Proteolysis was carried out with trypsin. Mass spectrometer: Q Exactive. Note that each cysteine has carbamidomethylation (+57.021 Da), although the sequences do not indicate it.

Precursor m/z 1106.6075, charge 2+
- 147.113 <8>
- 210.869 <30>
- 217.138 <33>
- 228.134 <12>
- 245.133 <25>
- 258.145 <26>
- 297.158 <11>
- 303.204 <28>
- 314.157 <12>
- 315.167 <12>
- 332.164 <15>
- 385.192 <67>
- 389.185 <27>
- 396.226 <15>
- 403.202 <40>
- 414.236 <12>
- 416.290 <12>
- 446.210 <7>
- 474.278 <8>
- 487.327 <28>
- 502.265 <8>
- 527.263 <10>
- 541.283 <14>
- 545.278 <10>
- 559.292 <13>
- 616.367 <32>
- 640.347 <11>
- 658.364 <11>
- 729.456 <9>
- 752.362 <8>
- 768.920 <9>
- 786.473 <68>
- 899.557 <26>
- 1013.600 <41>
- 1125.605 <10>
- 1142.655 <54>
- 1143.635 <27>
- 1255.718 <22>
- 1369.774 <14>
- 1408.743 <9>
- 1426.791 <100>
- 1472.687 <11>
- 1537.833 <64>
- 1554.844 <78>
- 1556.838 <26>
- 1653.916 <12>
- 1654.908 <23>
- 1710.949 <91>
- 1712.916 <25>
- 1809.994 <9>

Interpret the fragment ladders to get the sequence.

Precursor record: m/z 1106.6075 | charge 2+ | neutral mass 2211.200 Da.

y series (read from the C-terminus; start 19.018, water plus a proton):
y1 147.113: +128.095 = K
y 303.204: +156.091 = a gap that may be R, or G + V (this step gives no order)
y 416.290: +113.086 = L/I
y 487.327: +71.037 = A
y 616.367: +129.040 = E
y 729.456: +113.089 = L/I
y 786.473: +57.017 = G
y 899.557: +113.084 = L/I
y 1013.600: +114.043 = N
y 1142.655: +129.055 = E
y 1369.774: +227.119 = a gap that may be A + R, or L/I + N, or Q + V (this step gives no order)
y 1426.791: +57.017 = G
y 1554.844: +128.053 = Q
y 1653.916: +99.072 = V
y 1710.949: +57.033 = G
From the final y ion to the whole peptide (MH+): 501.26 = an open gap

b ladder as read from the N-terminus, with a proton (1.007) as the base:
b2 245.133: +244.126 = a gap that may be F + P, or L/I + M (this step gives no order)
b3 332.164: +87.031 = S
b4 403.202: +71.038 = A
b5 502.265: +99.063 = V
b6 559.292: +57.027 = G
b7 658.364: +99.072 = V

From these steps alone: [gap 244.126]SAVGVQG[gap 227.119]ENLGLEAL[gap 156.091]K. Each L may be isoleucine.

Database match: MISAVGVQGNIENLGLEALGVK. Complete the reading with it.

244.126: MI, 244.125 by calculation
227.119: NI, 227.127 by calculation
156.091: GV, 156.090 by calculation
The whole peptide comes to 2211.193 Da, against 2211.200 measured.

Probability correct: 99%
Matched peaks: y1 = 147.11, y3 = 303.20, y4 = 416.29, y5 = 487.33, y6 = 616.37, y7 = 729.46, y8 = 786.47, y9 = 899.56, y10 = 1013.60, y11 = 1142.66, y12 = 1255.72, y13 = 1369.77, y14 = 1426.79, y15 = 1554.84, y16 = 1653.92, y17 = 1710.95, y18 = 1809.99, b2 = 245.13, b3 = 332.16, b4 = 403.20, b5 = 502.27, b6 = 559.29, b7 = 658.36, y11-17 = 1125.61, y15-17 = 1537.83, y15-18(2+) = 768.92, b3-18 = 314.16, b4-18 = 385.19, b6-18 = 541.28, b7-18 = 640.35, b14-18 = 1408.74, a2 = 217.14, a5 = 474.28, internal VQ = 228.13, internal SAV = 258.15, internal SAVG = 315.17, y16+i = 1654.91